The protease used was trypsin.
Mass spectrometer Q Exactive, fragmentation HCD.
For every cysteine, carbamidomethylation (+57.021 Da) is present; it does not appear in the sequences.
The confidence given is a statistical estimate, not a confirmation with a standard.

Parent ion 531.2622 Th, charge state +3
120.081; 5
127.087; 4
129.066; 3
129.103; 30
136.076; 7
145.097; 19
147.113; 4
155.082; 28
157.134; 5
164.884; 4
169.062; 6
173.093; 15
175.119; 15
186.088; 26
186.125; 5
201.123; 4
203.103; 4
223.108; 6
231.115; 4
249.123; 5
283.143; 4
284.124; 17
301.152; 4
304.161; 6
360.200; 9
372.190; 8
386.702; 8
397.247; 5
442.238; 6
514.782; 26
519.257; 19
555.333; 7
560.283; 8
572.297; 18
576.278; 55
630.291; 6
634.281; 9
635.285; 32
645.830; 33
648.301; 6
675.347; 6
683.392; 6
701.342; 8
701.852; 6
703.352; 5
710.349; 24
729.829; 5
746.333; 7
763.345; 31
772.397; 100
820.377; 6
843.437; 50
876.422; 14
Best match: ATEFDGKAPVSEQGR
Confidence: high
Runners-up: none found
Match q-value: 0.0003
Stretches of unproven order: A1-T2, G6-K7, S11-E12, Q13-G14
Marked peaks:
120.081	immonium F
145.097	a(2)+
155.082	b(2)-H2O+
173.093	b(2)+
175.119	y(1)+
186.088	QG internal
186.125	GK internal
284.124	b(3)-H2O+
301.152	DGK internal
360.200	y(3)+
372.190	DGKA internal
386.702	y(7)++
514.782	y(10)++
572.297	y(11)++
576.278	y(5)+
645.830	y(12)++
675.347	y(6)+
701.342	y(13)-H2O++
710.349	y(13)++
772.397	y(7)+
820.377	b(8)+
843.437	y(8)+